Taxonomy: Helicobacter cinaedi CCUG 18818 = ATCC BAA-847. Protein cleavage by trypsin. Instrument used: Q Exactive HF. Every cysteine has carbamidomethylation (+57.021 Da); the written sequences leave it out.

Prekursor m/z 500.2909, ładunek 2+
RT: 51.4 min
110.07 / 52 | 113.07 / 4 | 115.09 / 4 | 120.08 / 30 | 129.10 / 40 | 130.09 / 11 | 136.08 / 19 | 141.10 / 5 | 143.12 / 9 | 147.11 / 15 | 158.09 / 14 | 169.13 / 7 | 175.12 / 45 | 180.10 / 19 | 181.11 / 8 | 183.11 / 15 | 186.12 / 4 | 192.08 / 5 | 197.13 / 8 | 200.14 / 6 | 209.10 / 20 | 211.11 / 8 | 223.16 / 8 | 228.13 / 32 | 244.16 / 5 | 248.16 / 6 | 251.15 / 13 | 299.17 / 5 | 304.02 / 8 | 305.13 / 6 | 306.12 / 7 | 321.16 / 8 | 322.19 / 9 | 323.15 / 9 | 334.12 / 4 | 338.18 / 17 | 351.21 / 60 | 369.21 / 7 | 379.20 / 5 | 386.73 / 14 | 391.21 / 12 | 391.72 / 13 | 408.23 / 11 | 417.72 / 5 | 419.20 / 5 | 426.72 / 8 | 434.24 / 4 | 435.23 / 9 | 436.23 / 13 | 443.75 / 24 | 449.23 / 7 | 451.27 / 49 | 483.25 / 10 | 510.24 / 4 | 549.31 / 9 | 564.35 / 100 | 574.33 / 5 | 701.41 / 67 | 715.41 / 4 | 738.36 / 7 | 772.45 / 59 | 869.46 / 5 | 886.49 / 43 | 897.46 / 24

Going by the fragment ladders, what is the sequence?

At charge 2+, a precursor m/z of 500.2909 gives a neutral mass of 998.567 Da.

Reading from the C-terminal end, the y series starts at water plus a proton (19.018):
y1 175.12: +156.10 = R
y2 338.18: +163.06 = Y
y3 451.27: +113.09 = L/I
y4 564.35: +113.08 = L/I
y5 701.41: +137.06 = H
y6 772.45: +71.04 = A
y7 886.49: +114.04 = N
The gap from the last y ion to the whole peptide (MH+) is 113.08, which corresponds to L/I

b fragments, read from the N-terminus, starting with one proton (1.007):
b2 228.13: +227.12 = a gap consistent with A + R, or L/I + N, or Q + V
b3 299.17: +71.04 = A
b4 436.23: +137.06 = H
b5 549.31: +113.08 = L/I
What remains between the final b ion and the whole peptide (MH+, less water)? 432.25 = a stretch that the mass alone does not identify

Peptide matched to the spectrum: INAHLLYR, computed mass 998.566 Da. Caveat: nothing in these steps tells L from I.

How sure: 99%
Ion assignments: 110.07 [Imm-H], 136.08 [Imm-Y], 158.09 [y1-NH3], 175.12 [y1], 181.11 [int(AH-CO)], 200.14 [a2], 209.10 [int(AH)], 211.11 [b2-NH3], 223.16 [int(HL-CO)], 228.13 [b2], 251.15 [int(HL)], 299.17 [b3], 321.16 [y2-NH3], 322.19 [int(AHL)], 323.15 [int(NAH)], 338.18 [y2], 351.21 [y5²⁺], 386.73 [y6²⁺], 408.23 [a4], 419.20 [b4-NH3], 434.24 [y3-NH3], 435.23 [y7-NH3²⁺], 436.23 [b4], 443.75 [y7²⁺], 451.27 [y3], 549.31 [b5], 564.35 [y4], 701.41 [y5], 772.45 [y6], 869.46 [y7-NH3], 886.49 [y7]